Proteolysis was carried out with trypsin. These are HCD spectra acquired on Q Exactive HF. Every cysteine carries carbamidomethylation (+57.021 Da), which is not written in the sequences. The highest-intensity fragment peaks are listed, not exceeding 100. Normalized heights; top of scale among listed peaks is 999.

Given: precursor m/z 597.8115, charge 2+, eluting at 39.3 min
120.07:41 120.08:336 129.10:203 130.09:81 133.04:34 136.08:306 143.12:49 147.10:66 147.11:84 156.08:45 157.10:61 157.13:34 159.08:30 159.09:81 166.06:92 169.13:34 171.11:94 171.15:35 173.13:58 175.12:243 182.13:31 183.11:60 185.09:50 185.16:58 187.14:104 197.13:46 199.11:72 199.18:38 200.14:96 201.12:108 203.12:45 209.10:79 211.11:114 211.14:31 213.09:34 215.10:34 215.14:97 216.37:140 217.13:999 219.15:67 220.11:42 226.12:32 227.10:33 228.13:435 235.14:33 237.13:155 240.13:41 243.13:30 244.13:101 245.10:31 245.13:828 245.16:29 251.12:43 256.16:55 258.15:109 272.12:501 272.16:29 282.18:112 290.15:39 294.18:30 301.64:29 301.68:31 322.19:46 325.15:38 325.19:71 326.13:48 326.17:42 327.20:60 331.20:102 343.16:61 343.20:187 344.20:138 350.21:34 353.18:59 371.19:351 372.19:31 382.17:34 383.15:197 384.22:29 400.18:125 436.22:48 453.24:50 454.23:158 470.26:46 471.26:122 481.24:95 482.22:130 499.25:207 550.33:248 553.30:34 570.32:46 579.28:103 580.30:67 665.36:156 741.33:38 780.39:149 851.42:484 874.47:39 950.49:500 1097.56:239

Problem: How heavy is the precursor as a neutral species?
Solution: 1193.608 Da. Working: subtract the proton mass 1.00728 from the m/z, then multiply by 2.

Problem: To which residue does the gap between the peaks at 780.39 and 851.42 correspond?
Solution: The gap equals 71.03 and corresponds to alanine (A), which has a residue mass of 71.04.

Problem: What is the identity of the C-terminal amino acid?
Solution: Arginine (R)

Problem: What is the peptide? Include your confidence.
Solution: PFVADDYLVR - confident, 99%

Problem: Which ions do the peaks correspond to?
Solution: a2 217.13 | b2 245.13 | y8 950.49 | y7 851.42 | Imm-F 120.08 | Imm-Y 136.08 | y4 550.33 | y1 175.12 | y9 1097.56 | y5 665.36 | y6 780.39 | b3 344.20

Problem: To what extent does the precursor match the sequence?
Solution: The error is +0.3 ppm, given a calculated m/z of 597.8113.

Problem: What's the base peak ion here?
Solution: The peak at m/z 217.13 is the ion a2, which here means the first 2 residues (PF), charge 1+, minus CO.

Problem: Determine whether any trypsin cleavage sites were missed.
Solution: None.